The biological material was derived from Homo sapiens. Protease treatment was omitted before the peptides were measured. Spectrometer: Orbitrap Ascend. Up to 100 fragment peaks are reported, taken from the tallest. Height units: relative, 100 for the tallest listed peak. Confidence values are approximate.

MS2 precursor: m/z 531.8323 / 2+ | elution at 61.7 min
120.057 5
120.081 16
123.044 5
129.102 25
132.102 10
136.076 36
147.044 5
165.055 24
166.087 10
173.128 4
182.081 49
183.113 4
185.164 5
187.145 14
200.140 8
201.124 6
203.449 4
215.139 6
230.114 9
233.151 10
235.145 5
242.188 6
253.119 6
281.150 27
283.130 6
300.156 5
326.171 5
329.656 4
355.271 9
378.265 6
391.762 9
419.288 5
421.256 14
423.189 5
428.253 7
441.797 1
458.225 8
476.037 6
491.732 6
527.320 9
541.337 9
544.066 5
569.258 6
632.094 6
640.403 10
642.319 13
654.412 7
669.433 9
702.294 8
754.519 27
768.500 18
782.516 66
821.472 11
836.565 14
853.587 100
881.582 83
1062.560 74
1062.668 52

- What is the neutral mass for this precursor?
  1061.650 Da, where the mass equals 2 times (m/z − 1.00728).

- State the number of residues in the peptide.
  Length: 9 residues.

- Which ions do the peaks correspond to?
  182.081 -> y1+ | 281.150 -> y2+ | 821.472 -> y7+ | 242.188 -> b2+ | 355.271 -> b3+ | 669.433 -> b6+ | 782.516 -> b7+ | 391.762 -> b7++ | 881.582 -> b8+ | 754.519 -> a7+ | 853.587 -> a8+ | 300.156 -> internal DAI | 428.253 -> internal LKDA | 136.076 -> immonium Y

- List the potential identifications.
  KLLKDAIVY (99%)

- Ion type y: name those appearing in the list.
  y1, y2 and y7.

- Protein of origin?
  Serine palmitoyltransferase 2 (SPTLC2, O15270), residues 290 to 298.